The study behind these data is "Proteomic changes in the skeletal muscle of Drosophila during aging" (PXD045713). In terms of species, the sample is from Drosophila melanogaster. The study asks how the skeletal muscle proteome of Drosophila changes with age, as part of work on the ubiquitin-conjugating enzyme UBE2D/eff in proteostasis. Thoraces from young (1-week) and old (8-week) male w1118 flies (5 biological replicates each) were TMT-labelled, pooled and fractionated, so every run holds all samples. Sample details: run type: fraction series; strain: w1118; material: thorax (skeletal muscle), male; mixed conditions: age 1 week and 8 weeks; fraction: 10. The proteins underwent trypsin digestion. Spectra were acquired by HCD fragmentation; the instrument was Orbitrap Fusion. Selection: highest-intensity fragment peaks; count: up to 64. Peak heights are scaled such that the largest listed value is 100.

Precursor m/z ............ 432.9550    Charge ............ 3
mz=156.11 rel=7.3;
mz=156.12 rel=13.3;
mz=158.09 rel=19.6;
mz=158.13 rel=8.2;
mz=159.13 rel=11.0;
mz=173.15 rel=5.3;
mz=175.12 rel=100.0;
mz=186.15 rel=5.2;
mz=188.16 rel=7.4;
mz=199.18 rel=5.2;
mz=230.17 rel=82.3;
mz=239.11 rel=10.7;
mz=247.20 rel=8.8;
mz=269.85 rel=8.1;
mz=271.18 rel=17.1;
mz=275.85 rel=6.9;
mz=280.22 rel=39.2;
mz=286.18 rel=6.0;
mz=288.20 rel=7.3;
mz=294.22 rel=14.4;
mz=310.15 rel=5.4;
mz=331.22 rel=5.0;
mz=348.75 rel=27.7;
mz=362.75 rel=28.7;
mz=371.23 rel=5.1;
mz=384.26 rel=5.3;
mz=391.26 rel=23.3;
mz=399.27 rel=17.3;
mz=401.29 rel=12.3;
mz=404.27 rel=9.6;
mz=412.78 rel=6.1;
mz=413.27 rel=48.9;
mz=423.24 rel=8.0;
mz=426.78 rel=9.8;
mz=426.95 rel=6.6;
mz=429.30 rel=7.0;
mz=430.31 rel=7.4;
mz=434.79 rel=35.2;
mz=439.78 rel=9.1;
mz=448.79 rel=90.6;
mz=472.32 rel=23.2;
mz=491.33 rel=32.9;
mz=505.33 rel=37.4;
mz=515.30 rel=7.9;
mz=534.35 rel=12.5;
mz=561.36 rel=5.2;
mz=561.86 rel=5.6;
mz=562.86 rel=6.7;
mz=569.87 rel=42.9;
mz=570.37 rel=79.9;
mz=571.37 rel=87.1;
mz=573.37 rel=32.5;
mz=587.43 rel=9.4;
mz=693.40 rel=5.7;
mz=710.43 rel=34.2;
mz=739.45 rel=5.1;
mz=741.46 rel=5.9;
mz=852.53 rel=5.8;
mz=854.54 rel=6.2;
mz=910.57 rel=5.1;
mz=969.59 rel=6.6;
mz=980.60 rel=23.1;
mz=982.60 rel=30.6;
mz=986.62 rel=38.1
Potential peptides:
1) [TMT6plex]-K[TMT6plex]HTALLR, 99%
Modified residues: a TMT 6/10/11-plex tag on the N-terminus and a TMT 6/10/11-plex tag on K1; Precursor error: -0.9 ppm; From protein: Cytochrome b-c1 complex subunit 8 (UQCR-Q, Q9VVH5); Order not fixed by the main ion series: none
Peak labels: 175.12 y1; 288.20 y2; 401.29 y3; 472.32 y4; 573.37 y5; 710.43 y6; 587.43 b1; 294.22 b1^2+; 362.75 b2^2+; 413.27 b3^2+; 448.79 b4^2+; 505.33 b5^2+; 158.09 y1-NH3; 271.18 y2-NH3; 384.26 y3-NH3; 693.40 y6-NH3; 404.27 b3-H2O^2+; 439.78 b4-H2O^2+; 426.95 parent-H2O^3+; 286.18 internal TAL; 310.15 internal HTA; 423.24 internal HTAL; 230.17 whole tag